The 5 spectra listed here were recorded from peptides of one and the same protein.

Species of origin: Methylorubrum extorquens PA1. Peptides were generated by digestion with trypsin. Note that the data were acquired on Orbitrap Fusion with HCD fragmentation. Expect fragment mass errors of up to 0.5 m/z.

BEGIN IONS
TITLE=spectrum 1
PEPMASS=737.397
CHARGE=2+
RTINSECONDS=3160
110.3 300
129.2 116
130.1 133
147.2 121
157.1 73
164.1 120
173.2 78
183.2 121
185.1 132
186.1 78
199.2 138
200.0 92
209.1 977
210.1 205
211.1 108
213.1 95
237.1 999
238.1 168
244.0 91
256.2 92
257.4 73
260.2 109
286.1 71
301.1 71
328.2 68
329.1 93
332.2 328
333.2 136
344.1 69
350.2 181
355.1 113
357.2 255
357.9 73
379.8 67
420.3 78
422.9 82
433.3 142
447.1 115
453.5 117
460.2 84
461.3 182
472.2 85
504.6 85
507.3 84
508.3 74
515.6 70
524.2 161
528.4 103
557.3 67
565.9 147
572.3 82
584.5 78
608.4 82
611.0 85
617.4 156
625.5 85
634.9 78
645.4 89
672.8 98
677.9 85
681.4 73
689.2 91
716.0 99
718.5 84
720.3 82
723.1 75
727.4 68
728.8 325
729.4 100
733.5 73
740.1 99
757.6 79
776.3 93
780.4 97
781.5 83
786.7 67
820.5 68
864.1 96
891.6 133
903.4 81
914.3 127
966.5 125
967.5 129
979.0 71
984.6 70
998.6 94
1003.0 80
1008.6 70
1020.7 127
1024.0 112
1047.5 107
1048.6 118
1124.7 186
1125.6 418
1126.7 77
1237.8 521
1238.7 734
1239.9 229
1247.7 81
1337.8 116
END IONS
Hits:
- HVITGWYGVGSGLK	99%
Assignments:
- y1-H2O, 129.2
- y1-NH3, 130.1
- y1, 147.2
- a2, 209.1
- b2, 237.1
- y2, 260.2
- b3-H2O, 332.2
- b3, 350.2
- b4-H2O, 433.3
- y5, 461.3
- y7, 617.4
- precursor-H2O^2+, 728.8
- y8, 780.4
- b8, 914.3
- y9, 966.5
- y11, 1124.7
- y12, 1237.8

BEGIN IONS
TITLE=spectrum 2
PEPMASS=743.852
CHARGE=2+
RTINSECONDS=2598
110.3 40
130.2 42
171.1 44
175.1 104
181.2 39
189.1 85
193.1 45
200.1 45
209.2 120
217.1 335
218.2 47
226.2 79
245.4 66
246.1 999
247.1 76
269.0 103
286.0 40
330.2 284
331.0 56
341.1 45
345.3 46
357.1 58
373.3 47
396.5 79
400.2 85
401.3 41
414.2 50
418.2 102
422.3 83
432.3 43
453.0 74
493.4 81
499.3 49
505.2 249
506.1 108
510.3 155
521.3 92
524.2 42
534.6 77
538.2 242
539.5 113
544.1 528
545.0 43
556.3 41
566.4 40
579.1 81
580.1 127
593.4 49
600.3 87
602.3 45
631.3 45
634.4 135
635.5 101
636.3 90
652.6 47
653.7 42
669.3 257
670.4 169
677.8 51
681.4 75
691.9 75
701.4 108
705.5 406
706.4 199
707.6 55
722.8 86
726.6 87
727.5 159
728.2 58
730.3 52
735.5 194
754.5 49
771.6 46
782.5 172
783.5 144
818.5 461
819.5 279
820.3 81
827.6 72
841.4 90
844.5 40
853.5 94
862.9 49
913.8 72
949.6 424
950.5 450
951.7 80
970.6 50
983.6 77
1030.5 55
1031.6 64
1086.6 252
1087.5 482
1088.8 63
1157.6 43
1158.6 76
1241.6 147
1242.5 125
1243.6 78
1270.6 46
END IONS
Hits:
- SELAHMLAESGDAR	99%
Assignments:
- imm H, 110.3
- y1, 175.1
- a2, 189.1
- b2, 217.1
- y2, 246.1
- b3, 330.2
- a4, 373.3
- y4-H2O, 400.2
- y4, 418.2
- y5, 505.2
- y5 isotope, 506.1
- a5, 510.3
- b5, 538.2
- y10^2+, 544.1
- y6, 634.4
- b6, 669.3
- y7, 705.5
- y7 isotope, 706.4
- b7, 782.5
- y8, 818.5
- y8 isotope, 819.5
- b8, 853.5
- y9, 949.6
- y10, 1086.6
- y11, 1157.6
- b12, 1241.6
- b12 isotope, 1242.5
- y12, 1270.6

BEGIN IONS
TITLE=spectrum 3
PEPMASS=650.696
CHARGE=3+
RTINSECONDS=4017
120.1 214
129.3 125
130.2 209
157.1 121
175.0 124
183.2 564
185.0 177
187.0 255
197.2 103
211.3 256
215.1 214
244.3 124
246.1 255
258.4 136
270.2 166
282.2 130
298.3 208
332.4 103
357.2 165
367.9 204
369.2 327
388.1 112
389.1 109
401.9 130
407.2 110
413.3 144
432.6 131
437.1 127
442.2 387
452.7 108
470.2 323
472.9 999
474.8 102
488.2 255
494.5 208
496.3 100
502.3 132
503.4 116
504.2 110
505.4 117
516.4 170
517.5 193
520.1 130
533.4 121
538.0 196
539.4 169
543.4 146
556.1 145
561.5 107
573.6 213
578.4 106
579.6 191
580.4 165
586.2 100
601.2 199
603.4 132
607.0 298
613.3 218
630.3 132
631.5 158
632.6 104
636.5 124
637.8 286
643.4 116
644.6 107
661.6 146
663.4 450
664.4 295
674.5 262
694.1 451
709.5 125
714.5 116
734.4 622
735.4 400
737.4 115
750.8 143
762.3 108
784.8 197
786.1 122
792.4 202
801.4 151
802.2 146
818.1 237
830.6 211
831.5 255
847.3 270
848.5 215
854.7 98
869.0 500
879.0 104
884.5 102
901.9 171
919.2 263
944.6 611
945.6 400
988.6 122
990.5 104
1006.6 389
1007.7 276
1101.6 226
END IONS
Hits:
- LTTLGNHLGVPIAFFHGR	99%
Assignments:
- imm F, 120.1
- y1-H2O, 157.1
- y6^2+ or y10^3+, 367.9
- y3, 369.2
- y8^2+, 472.9
- y4, 516.4
- y5, 663.4
- y6, 734.4
- b7, 737.4
- y15^2+, 818.1
- y17^2+, 919.2
- y8, 944.6
- y8 isotope, 945.6
- b10-H2O, 988.6
- b10, 1006.6
- b10 isotope, 1007.7

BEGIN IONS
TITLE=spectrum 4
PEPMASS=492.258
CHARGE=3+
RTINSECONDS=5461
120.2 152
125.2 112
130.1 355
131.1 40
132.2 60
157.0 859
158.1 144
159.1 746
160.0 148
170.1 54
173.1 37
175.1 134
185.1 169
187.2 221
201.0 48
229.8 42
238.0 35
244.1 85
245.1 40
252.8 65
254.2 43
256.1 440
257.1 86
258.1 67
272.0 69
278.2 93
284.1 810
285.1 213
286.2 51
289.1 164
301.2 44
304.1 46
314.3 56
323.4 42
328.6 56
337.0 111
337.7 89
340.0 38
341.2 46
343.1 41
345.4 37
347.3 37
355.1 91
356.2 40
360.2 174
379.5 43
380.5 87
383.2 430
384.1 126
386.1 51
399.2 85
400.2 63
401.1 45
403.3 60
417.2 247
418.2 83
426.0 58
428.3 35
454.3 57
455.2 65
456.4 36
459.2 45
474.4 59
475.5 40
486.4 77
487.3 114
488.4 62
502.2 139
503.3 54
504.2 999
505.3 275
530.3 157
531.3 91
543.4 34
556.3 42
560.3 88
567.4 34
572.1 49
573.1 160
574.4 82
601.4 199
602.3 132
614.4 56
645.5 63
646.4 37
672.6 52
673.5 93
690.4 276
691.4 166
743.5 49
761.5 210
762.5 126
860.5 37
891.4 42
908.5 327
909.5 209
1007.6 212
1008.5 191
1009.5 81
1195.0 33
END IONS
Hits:
- AIPWVFAWSQNR	99%
Assignments:
- imm F, 120.2
- y1-H2O or a2, 157.0
- imm W, 159.1
- y1, 175.1
- b2, 185.1
- a3, 254.2
- y2, 289.1
- y3-H2O, 399.2
- y3, 417.2
- y3 isotope, 418.2
- y4, 504.2
- y4 isotope, 505.3
- b5, 567.4
- y5, 690.4
- y6, 761.5
- y6 isotope, 762.5
- y7-NH3, 891.4
- y7, 908.5
- y7 isotope, 909.5
- y8, 1007.6

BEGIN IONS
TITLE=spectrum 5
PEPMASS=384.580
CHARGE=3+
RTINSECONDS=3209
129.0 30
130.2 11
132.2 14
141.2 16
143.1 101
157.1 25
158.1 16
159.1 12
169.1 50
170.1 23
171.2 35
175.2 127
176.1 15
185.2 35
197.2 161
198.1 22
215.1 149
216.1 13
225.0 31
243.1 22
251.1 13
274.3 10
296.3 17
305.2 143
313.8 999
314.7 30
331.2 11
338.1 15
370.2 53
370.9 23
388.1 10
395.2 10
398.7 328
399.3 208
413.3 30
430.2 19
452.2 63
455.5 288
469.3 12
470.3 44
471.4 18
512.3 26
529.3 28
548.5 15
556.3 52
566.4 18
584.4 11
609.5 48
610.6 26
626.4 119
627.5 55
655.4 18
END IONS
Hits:
- ELLGIPVVRR	99%
Assignments:
- y1, 175.2
- a2, 215.1
- b2, 243.1
- y5^2+, 313.8
- y6^2+, 370.2
- y7^2+, 398.7
- y8^2+, 455.5
- y4, 529.3
- y5, 626.4
- y5 isotope, 627.5

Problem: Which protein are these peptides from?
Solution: Phosphoenolpyruvate carboxylase (ppc, A0A1S1P929).

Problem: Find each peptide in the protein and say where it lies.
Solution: SELAHMLAESGDAR (309-322), ELLGIPVVRR (552-561), LTTLGNHLGVPIAFFHGR (599-616), AIPWVFAWSQNR (751-762), HVITGWYGVGSGLK (763-776).

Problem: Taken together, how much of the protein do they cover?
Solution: Sequence coverage: 68/922 residues, 7%.